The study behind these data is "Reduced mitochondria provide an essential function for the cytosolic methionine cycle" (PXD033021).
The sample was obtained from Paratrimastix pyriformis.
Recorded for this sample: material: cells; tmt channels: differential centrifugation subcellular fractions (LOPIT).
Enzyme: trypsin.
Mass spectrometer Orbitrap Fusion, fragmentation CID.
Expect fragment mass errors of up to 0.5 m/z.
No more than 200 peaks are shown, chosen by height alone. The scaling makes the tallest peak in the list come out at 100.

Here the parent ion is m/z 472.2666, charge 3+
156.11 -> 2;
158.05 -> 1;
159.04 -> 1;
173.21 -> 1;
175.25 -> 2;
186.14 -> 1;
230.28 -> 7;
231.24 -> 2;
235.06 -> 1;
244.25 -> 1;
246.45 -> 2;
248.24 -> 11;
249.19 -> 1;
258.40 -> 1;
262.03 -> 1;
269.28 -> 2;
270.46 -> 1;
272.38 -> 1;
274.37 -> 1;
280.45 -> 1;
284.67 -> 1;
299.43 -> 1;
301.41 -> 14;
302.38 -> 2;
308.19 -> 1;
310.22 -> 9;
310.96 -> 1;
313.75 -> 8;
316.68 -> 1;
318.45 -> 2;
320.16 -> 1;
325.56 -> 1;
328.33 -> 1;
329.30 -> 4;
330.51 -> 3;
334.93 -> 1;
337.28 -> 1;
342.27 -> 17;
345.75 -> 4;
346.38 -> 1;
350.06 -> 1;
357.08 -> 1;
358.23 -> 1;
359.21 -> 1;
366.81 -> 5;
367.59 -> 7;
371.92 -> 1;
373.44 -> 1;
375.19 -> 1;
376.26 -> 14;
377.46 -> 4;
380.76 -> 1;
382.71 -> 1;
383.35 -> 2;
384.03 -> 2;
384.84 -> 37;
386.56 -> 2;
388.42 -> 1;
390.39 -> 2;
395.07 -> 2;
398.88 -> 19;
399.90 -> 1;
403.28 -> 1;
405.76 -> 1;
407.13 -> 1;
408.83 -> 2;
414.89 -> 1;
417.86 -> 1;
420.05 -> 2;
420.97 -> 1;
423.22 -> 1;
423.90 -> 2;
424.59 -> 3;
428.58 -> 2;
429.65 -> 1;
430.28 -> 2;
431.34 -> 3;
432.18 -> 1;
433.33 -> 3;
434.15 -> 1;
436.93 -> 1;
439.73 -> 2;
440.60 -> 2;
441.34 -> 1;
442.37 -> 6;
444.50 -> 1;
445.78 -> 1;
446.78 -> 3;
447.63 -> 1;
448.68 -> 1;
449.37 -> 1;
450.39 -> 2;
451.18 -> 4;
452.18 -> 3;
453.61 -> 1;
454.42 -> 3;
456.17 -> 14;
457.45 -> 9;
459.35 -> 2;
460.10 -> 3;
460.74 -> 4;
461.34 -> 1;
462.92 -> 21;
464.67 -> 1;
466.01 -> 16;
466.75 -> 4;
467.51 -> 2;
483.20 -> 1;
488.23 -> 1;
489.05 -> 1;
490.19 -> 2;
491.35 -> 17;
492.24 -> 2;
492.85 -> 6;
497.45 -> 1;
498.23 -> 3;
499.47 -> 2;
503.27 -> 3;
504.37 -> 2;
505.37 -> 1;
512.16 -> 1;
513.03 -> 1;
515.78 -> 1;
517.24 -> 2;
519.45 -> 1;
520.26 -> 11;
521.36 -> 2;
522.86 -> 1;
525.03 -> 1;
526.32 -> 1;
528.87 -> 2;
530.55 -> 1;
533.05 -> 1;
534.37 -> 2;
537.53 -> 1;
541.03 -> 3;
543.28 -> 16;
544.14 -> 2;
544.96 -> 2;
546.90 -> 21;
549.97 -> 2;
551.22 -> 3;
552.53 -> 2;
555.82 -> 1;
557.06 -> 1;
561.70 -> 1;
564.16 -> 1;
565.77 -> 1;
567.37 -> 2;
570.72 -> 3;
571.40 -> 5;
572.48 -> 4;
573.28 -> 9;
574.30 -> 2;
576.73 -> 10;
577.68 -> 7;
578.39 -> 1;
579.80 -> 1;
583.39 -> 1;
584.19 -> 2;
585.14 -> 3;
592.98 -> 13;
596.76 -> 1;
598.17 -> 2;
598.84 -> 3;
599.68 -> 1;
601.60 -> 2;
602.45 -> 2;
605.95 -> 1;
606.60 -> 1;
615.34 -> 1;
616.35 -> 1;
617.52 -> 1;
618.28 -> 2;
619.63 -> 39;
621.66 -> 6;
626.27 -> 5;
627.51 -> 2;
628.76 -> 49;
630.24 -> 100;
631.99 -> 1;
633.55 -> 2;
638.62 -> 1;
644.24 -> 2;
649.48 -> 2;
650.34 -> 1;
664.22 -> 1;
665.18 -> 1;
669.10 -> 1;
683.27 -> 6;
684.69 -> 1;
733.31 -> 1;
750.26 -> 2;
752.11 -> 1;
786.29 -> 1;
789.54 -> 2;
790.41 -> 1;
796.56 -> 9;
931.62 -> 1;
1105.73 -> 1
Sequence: (+229.16)-HMQGIQDK(+229.16), probability 99%
Mods: a TMT 6/10/11-plex tag on the N-terminus and a TMT 6/10/11-plex tag on K8 | Chemical formula: C55[13C]8H105N15[15N]2O17S | Explained intensity: 23% | Backbone bonds with an ion: 6 of 7 | Taxon: Paratrimastix pyriformis
Assigned peaks:
ion	m/z
y(1)+	376.26
y(2)+	491.35
y(3)+	619.63
y(3)++	310.22
y(4)++	366.81
y(5)+	789.54
b(2)+	498.23
b(3)+	626.27
b(3)++	313.75
b(4)++	342.27
b(5)+	796.56
b(5)++	398.88
b(6)++	462.92
b(7)++	520.26
y(3)-NH3+	602.45
y(2)+ isotope	492.24
y(5)+ isotope	790.41